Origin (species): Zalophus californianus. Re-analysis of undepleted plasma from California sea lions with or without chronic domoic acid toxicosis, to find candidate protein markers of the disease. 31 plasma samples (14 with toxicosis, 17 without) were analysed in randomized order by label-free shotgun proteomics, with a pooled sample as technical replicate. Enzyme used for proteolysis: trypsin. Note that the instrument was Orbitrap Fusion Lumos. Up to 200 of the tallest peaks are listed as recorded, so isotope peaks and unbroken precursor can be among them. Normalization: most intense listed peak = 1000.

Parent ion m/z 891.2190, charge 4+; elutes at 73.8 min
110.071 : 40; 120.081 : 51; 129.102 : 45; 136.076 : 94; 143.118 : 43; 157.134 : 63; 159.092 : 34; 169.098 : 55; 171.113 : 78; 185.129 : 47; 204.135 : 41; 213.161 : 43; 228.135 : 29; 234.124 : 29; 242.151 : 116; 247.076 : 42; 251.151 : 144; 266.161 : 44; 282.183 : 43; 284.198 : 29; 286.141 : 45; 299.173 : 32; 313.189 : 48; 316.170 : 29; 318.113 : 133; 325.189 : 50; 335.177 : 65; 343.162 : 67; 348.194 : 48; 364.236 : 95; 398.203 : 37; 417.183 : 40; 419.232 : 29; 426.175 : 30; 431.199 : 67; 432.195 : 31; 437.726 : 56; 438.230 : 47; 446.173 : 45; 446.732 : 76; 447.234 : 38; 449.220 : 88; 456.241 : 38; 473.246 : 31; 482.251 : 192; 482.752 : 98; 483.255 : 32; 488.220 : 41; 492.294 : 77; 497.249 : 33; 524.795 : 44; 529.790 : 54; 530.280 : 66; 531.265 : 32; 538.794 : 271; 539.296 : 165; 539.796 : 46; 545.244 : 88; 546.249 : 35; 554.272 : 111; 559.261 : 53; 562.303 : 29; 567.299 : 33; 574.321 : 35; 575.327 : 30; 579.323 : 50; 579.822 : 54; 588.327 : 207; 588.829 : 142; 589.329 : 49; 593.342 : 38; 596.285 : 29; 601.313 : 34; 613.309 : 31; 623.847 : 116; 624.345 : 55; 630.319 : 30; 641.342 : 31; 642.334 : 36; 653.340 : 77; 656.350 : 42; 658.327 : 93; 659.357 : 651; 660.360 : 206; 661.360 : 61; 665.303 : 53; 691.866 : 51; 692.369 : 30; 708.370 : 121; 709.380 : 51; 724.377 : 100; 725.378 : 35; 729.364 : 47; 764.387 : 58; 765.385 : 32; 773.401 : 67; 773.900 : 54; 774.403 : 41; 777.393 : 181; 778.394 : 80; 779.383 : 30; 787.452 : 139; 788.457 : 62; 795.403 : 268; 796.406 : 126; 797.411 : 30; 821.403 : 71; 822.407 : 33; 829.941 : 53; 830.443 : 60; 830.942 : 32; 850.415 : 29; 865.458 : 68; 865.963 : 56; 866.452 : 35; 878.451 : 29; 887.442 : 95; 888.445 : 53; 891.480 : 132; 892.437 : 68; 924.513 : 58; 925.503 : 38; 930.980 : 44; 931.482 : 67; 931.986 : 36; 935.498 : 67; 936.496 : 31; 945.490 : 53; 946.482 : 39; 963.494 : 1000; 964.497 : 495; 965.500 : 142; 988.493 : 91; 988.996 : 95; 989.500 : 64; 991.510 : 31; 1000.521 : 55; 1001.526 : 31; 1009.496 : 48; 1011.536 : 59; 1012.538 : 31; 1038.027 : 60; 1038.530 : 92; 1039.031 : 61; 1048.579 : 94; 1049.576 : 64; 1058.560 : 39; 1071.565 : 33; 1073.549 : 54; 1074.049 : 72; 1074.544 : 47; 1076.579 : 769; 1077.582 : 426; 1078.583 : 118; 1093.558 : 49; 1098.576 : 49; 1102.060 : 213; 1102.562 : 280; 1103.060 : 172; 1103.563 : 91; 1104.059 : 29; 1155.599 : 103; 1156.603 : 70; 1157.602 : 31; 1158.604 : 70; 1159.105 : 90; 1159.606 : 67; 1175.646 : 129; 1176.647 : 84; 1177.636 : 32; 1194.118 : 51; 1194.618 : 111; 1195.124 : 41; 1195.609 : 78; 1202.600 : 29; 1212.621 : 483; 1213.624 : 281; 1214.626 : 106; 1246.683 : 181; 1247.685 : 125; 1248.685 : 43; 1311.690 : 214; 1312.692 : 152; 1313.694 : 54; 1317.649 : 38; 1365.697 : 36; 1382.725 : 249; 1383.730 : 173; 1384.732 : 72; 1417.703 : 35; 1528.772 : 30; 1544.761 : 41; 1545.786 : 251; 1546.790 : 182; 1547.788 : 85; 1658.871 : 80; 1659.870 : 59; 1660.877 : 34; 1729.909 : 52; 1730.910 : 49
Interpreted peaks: 110.071 is imm. H | 129.102 is y1-H2O | 136.076 is imm. Y | 143.118 is internal VA-CO | 157.134 is internal AL-CO | 169.098 is internal PA | 171.113 is internal VA | 185.129 is internal AL | 204.135 is y2 | 213.161 is internal LV | 228.135 is internal LN | 242.151 is internal LQ | 247.076 is internal DM | 251.151 is b2 | 266.161 is internal HK | 282.183 is internal PAL | 284.198 is internal ALV | 286.141 is internal AVD | 313.189 is internal ALGA | 316.170 is internal MAL | 318.113 is internal DMA | 325.189 is internal PLN | 335.177 is y3 | 343.162 is internal GAVD | 348.194 is internal ALY | 364.236 is b3 | 398.203 is b7^2 | 417.183 is internal AVDM | 419.232 is internal ALYA | 431.199 is internal DMAL | 432.195 is y4-NH3 | 437.726 is b8-H2O^2 | 438.230 is b8-H2O^2 M+1 | 446.732 is b8^2 | 447.234 is b8^2 M+1 | 449.220 is y4 | 473.246 is b9-H2O^2 | 482.251 is b9^2 | 482.752 is b9^2 M+1 | 483.255 is b9^2 M+2 | 492.294 is b4 | 529.790 is b10-H2O^2 | 530.280 is b10-NH3^2 | 538.794 is b10^2 | 539.296 is b10^2 M+1 | 539.796 is b10^2 M+2 | 562.303 is y5 | 579.323 is b11-H2O^2 | 579.822 is b11-H2O^2 M+1 | 588.327 is b11^2 | 588.829 is b11^2 M+1 | 589.329 is b11^2 M+2 | 593.342 is b5 | 623.847 is b12^2 | 624.345 is b12^2 M+1 | 642.334 is y6-NH3 | 656.350 is y13^2 | 659.357 is y6 | 660.360 is y6 M+1 | 661.360 is y6 M+2 | 691.866 is y14^2 | 692.369 is y14^2 M+1 | 708.370 is b6 | 764.387 is y15-H2O^2 | 773.401 is y15^2 | 773.900 is y15^2 M+1 | 774.403 is y15^2 M+2 | 777.393 is b7-H2O | 778.394 is b7-H2O M+1 | 787.452 is y7 | 788.457 is y7 M+1 | 795.403 is b7 | 796.406 is b7 M+1 | 797.411 is b7 M+2 | 829.941 is y16^2 | 830.443 is y16^2 M+1 | 830.942 is y16^2 M+2 | 865.458 is y17^2 | 865.963 is y17^2 M+1 | 924.513 is y8 | 930.980 is y18^2 | 931.482 is y18^2 M+1 | 931.986 is y18^2 M+2 | 935.498 is a9 | 936.496 is a9 M+1 | 945.490 is b9-H2O | 963.494 is b9 | 964.497 is b9 M+1 | 965.500 is b9 M+2 | 988.493 is y19^2 | 988.996 is y19^2 M+1 | 989.500 is y19^2 M+2 | 1011.536 is y9 | 1012.538 is y9 M+1 | 1038.027 is y20^2 | 1038.530 is y20^2 M+1 | 1039.031 is y20^2 M+2 | 1048.579 is a10 | 1049.576 is a10 M+1 | 1058.560 is b10-H2O | 1073.549 is y21^2 | 1074.049 is y21^2 M+1 | 1074.544 is y21^2 M+2 | 1076.579 is b10 | 1077.582 is b10 M+1 | 1078.583 is b10 M+2 | 1098.576 is y10 | 1102.060 is y22^2 | 1102.562 is y22^2 M+1 | 1103.060 is y22^2 M+2 | 1103.563 is y22^2 M+3 | 1155.599 is y11 | 1156.603 is y11 M+1 | 1157.602 is y11 M+2 | 1158.604 is y23^2 | 1159.105 is y23^2 M+1 | 1159.606 is y23^2 M+2 | 1175.646 is b11 | 1176.647 is b11 M+1 | 1194.118 is y24^2 | 1194.618 is y12-H2O | 1212.621 is y12 | 1213.624 is y12 M+1 | 1214.626 is y12 M+2 | 1246.683 is b12 | 1247.685 is b12 M+1 | 1248.685 is b12 M+2 | 1311.690 is y13 | 1312.692 is y13 M+1 | 1313.694 is y13 M+2 | 1365.697 is y14-NH3 | 1382.725 is y14 | 1383.730 is y14 M+1 | 1384.732 is y14 M+2 | 1528.772 is y15-NH3 | 1545.786 is y15 | 1546.790 is y15 M+1 | 1547.788 is y15 M+2 | 1658.871 is y16 | 1659.870 is y16 M+1 | 1660.877 is y16 M+2 | 1729.909 is y17 | 1730.910 is y17 M+1
Best hit: LHLQTDSPALVALGAVDMALYAVGGSSHKPLNMGK, probability 99%
Modified residues: none; Theoretical neutral mass: 3560.8483 Da; Mass error: -0.4 ppm; Intensity explained: 85%; Cleavages seen: 32 of 34; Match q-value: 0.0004; Protein: Complement C4-B-like (LOC113927201, A0A6J2DQU4); Location: 588-622; Species: Zalophus californianus; Residues whose order the peaks leave open: L1-H2, G34-K35